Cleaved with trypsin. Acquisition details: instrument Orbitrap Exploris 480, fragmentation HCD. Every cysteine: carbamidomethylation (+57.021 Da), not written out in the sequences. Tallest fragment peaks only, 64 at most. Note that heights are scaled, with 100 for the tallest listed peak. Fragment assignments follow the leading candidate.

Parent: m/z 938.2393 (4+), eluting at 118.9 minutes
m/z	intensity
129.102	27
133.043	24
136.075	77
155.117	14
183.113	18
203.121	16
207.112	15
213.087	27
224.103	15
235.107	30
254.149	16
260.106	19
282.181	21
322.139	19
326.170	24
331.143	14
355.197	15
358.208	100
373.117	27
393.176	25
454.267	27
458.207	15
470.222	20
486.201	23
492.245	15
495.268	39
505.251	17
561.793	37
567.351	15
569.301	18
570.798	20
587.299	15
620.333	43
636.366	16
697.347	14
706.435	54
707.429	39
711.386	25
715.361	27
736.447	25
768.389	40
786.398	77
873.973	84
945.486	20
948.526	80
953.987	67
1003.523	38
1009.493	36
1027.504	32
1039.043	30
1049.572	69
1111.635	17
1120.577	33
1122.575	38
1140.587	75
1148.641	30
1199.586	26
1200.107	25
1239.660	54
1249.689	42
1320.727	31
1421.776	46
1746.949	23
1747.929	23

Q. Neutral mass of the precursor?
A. Using (m/z − 1.00728) × 4, the mass is 3748.928 Da.

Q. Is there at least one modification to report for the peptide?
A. Negative.

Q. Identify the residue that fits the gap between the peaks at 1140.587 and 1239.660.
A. Gap 99.073: valine (V), residue mass 99.068.

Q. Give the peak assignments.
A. 358.208 (y4) | 495.268 (y5 +H) | 736.447 (y7 +LK) | 948.526 (y9 +PD) | 1049.572 (y10 +T) | 1148.641 (y11 +V) | 1249.689 (y12 +T) | 1320.727 (y13 +A) | 1421.776 (y14 +T) | 711.386 (y14(2+)) | 1746.949 (y17 +PDI) | 873.973 (y17(2+)) | 953.987 (y18(2+) +C) | 1003.523 (y19(2+) +V) | 1039.043 (y20(2+) +A) | 1120.577 (y21(2+) +Y) | 587.299 (b6) | 715.361 (b7 +Q) | 786.398 (b8 +A) | 1027.504 (b11 +PGS) | 1140.587 (b12 +L) | 1239.660 (b13 +V) | 470.222 (b5-H2O) | 697.347 (b7-H2O) | 768.389 (b8-H2O) | 1009.493 (b11-H2O) | 1122.575 (b12-H2O) | 129.102 (a2) | 207.112 (internal AY-CO) | 213.087 (internal PD) | 235.107 (internal AY) | 260.106 (internal VC) | 322.139 (internal SAY) | 326.170 (internal PDI) | 331.143 (internal AVC) | 355.197 (internal PGSL) | 373.117 (internal CPD) | 393.176 (internal SAYA) | 454.267 (internal PDLK) | 486.201 (internal CPDI) | 567.351 (internal PGSLVI) | 133.043 (Imm-C(cam)) | 136.075 (Imm-Y)

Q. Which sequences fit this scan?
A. VGTETVQAPGSLVISAYAVCPDITATVTPDLKHPGGK - confident

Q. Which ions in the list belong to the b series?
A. b6, b7, b8, b11, b12 and b13.

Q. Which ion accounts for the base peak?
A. The signal at m/z 358.208 corresponds to y4, namely the last 4 residues (PGGK), charge 1+.

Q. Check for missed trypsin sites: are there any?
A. Yes; the enzyme missed 1, after K32.

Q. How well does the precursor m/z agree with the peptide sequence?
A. The expected m/z is 938.2409, making the error -1.7 ppm.